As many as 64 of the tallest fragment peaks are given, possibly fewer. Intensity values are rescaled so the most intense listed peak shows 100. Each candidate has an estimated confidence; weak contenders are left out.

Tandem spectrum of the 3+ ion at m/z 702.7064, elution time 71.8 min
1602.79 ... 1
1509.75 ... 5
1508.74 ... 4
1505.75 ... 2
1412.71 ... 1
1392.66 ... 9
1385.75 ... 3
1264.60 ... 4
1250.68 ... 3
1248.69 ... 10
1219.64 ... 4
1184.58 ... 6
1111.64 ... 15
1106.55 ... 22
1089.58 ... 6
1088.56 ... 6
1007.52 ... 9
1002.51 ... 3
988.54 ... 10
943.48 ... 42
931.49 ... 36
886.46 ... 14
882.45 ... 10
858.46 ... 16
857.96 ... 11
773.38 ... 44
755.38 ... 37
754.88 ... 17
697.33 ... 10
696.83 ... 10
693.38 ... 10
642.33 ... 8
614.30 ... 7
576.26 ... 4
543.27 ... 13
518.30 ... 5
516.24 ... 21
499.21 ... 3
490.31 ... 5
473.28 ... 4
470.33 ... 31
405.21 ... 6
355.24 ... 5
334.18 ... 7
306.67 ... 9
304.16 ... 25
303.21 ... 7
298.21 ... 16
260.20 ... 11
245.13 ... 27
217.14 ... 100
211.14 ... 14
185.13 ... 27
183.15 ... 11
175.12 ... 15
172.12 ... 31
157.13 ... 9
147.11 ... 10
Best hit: MLFESIHHGLDDIQPLIK (0.99)
Formula: C96H152N24O27S | Monoisotopic mass: 2105.0979 Da | Cleavages seen: 8 of 17 | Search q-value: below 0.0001 | Protein: tRNA (guanine(27)-N(2))-dimethyltransferase (Trmt1l, A2RSY6) | Protein positions: 539-556 | Protein's organism: Mus musculus | Measured neutral mass: 2105.097 Da | Order taken from the database: M1-L2, E4-I6, G9-Q14, P15-L16
Fragment assignments:
1602.79 ... 1 <none>
1509.75 ... 5 <none>
1508.74 ... 4 <none>
1505.75 ... 2 <none>
1412.71 ... 1 <none>
1392.66 ... 9 <none>
1385.75 ... 3 <y12>
1264.60 ... 4 <none>
1250.68 ... 3 <none>
1248.69 ... 10 <y11>
1219.64 ... 4 <none>
1184.58 ... 6 <none>
1111.64 ... 15 <y10>
1106.55 ... 22 <none>
1089.58 ... 6 <none>
1088.56 ... 6 <none>
1007.52 ... 9 <none>
1002.51 ... 3 <none>
988.54 ... 10 <none>
943.48 ... 42 <none>
931.49 ... 36 <y16²⁺>
886.46 ... 14 <none>
882.45 ... 10 <none>
858.46 ... 16 <y15²⁺ iso1>
857.96 ... 11 <y15²⁺>
773.38 ... 44 <none>
755.38 ... 37 <none>
754.88 ... 17 <none>
697.33 ... 10 <none>
696.83 ... 10 <none>
693.38 ... 10 <y12²⁺>
642.33 ... 8 <none>
614.30 ... 7 <none>
576.26 ... 4 <none>
543.27 ... 13 <none>
518.30 ... 5 <none>
516.24 ... 21 <none>
499.21 ... 3 <none>
490.31 ... 5 <none>
473.28 ... 4 <none>
470.33 ... 31 <y4>
405.21 ... 6 <none>
355.24 ... 5 <none>
334.18 ... 7 <none>
306.67 ... 9 <none>
304.16 ... 25 <none>
303.21 ... 7 <none>
298.21 ... 16 <none>
260.20 ... 11 <y2>
245.13 ... 27 <b2>
217.14 ... 100 <a2>
211.14 ... 14 <none>
185.13 ... 27 <none>
183.15 ... 11 <none>
175.12 ... 15 <none>
172.12 ... 31 <none>
157.13 ... 9 <none>
147.11 ... 10 <y1>

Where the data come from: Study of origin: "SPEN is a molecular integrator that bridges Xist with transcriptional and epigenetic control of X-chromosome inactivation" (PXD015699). The sample originates from Mus musculus. Sample conditions: material: nuclear extract; extract: GFP-trap immunoprecipitate. The digest was prepared with trypsin. Acquired on Q Exactive HF-X with HCD.